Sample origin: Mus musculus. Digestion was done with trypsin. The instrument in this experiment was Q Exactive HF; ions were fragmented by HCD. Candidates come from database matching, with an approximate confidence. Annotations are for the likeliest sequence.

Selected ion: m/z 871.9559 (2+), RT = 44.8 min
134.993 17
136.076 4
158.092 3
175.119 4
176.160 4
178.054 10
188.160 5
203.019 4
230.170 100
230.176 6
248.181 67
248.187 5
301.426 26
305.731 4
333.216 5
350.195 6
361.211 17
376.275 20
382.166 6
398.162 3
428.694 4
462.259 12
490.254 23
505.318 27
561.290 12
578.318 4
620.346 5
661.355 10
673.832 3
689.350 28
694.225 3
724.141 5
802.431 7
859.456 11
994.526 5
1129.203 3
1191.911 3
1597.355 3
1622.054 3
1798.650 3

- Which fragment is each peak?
  376.28 (y1) | 505.32 (y2) | 620.35 (y3) | 361.21 (b1) | 490.25 (b2) | 561.29 (b3) | 689.35 (b4) | 802.43 (b5) | 859.46 (b6) | 333.22 (a1) | 462.26 (a2) | 661.36 (a4) | 136.08 (imm(Y)) | 230.17 (whole tag)

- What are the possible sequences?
  #1 [TMT6plex]-MEAQLGYTDEK[TMT6plex], 0.99

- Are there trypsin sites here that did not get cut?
  Count: 0.

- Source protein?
  Chromodomain-helicase-DNA-binding protein 5 (Chd5, A2A8L1), residues 1571 to 1581.